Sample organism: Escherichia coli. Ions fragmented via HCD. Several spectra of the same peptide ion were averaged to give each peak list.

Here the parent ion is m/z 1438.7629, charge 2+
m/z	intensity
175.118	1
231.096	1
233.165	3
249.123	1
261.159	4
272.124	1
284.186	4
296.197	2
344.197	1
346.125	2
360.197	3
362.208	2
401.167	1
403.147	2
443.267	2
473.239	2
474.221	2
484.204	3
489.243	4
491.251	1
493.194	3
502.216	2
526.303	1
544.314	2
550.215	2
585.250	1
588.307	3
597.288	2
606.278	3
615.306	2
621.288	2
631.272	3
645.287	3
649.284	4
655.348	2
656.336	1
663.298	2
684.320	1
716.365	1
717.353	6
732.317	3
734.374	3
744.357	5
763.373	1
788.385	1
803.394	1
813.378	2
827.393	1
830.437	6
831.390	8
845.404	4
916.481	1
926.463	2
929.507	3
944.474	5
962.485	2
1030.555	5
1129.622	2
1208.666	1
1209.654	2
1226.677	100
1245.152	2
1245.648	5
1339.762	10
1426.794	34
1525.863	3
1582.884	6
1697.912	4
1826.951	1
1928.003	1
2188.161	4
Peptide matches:
* KVGM[+15.9949]TRIFTEDGVSIPVTVIEVEANR (0.99)
Modified residues: oxidation on M4
Monoisotopic mass: 2875.5113 Da
Matched intensity: 70%
Cleavages seen: 18 of 25
Protein match: Large ribosomal subunit protein uL3 (rplC, P60438)
Residues: 8-33
Species: Escherichia coli
Ions assigned:
y1 175.12
internal-TE 231.10
internal-IF-28 233.17
internal-FT 249.12
internal-IF 261.16
internal-DGV 272.12
internal-IFT-18 344.20
internal-TED 346.13
y3 360.20
internal-IFT 362.21
internal-EDGV 401.17
internal-TEDG 403.15
y4 489.24
internal-IFTE 491.25
internal-FTED 493.19
y5 588.31
y6 717.35
y7 830.44
y8 929.51
y9 1030.56
y10 1129.62
y11-18 1208.67
y11-17 1209.65
y11 1226.68
y12 1339.76
y13 1426.79
y14 1525.86
y15 1582.88
y16 1697.91
y17 1826.95
y18 1928.00
y20 2188.16